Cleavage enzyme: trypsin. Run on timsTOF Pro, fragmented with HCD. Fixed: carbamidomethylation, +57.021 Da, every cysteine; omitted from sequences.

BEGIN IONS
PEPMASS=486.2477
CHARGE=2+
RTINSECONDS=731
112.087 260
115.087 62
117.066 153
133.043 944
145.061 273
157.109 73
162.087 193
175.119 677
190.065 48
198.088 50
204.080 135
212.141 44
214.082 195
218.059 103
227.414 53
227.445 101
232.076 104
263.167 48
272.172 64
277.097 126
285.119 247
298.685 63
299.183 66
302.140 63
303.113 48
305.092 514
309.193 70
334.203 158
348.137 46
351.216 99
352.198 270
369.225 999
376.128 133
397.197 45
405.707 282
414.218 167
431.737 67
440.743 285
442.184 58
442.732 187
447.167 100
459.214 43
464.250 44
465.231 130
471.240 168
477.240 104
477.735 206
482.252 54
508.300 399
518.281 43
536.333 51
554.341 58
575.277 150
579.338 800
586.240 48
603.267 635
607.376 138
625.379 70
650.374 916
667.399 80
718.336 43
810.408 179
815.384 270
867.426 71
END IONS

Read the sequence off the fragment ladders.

The precursor at m/z 486.2477 with charge 2+ has a neutral mass of 970.481 Da.

y ions in order from the C-terminus, measured from water plus a proton (19.018):
y1 175.119: +156.101 = R
y2 272.172: +97.053 = P
y3 369.225: +97.053 = P
y 667.399: +298.174 = residues left unassigned
Gap between the last y ion and the whole peptide (MH+): 304.09 = residues left unassigned

b ions in order from the N-terminus, measured from a proton (1.007):
b2 145.061: +144.054 = perhaps G + S (order unknown)
b3 305.092: +160.031 = C(+57.02)
b4 376.128: +71.036 = A
b5 447.167: +71.039 = A
b6 603.267: +156.100 = R
Subtracting water and the last b ion from MH+: 350.21 = residues left unassigned

That gives [gap 144.054]CAARPPR; these steps do not settle the rest.

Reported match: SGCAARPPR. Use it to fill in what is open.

Gap 144.054 -> SG (144.053)
Its calculated mass is 970.477 Da, and the precursor gives 970.481.

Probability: 0.99
Assignments:
Imm-R-NH3	112.087
a2	117.066
Imm-C(cam)	133.043
b2	145.061
y1-H2O	157.109
y1	175.119
int. GC-CO	190.065
int. CA-CO	204.080
int. GC	218.059
int. CA	232.076
y4++	263.167
y2	272.172
a3	277.097
y5++	298.685
int. AAR	299.183
b6++	302.140
int. CAA	303.113
b3	305.092
y6++	334.203
a4	348.137
y3-H2O	351.216
y3-NH3	352.198
y3	369.225
b4	376.128
y7-NH3++	405.707
y7++	414.218
y8++	442.732
b5	447.167
int. CAAR	459.214
p-H2O++	477.240
p-NH3++	477.735
y4-NH3	508.300
y5-NH3	579.338
b6-NH3	586.240
b6	603.267
y6-NH3	650.374
y6	667.399
y7-NH3	810.408
y8-NH3	867.426